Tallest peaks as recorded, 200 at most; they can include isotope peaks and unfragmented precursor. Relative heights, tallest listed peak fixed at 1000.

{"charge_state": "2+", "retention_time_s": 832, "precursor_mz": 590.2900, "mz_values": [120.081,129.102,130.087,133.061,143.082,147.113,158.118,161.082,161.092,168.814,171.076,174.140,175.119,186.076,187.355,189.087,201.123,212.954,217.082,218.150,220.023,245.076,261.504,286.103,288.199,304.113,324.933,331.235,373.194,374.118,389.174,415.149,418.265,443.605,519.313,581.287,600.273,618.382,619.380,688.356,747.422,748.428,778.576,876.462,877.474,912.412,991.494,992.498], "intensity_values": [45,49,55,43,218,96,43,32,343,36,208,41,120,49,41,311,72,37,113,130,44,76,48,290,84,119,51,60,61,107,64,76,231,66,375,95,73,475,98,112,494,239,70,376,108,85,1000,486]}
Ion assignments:
y1+ +K: 147.11
y2+ +A: 218.15
y3+ +L: 331.24
y4+ +S: 418.27
y5+ +T: 519.31
y6+ +V: 618.38
y7+ +E: 747.42
y8+ +E: 876.46
y9+ +D: 991.49
b2+ +ST: 189.09
b3+ +D: 304.11
y1-H2O+: 129.10
y1-NH3+: 130.09
y2-NH3+: 201.12
b2-H2O+: 171.08
b3-H2O+: 286.10
b4-H2O+: 415.15
a2+: 161.09
precursor-H2O++: 581.29
internal TD: 217.08
internal DE: 245.08
internal DEE: 374.12
y6+ iso1: 619.38
y7+ iso1: 748.43
y9+ iso1: 992.50
Likeliest peptide: STDEEVTSLAK
Posterior probability: 99%
Mods: none; Precursor neutral mass: 1178.565 Da; Order not fixed by the main ion series: S1-T2

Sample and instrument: The sample comes from Homo sapiens. Sample details: run type: fraction series; strain: HEK293; material: cells; fraction: 02. Fragmentation type: HCD.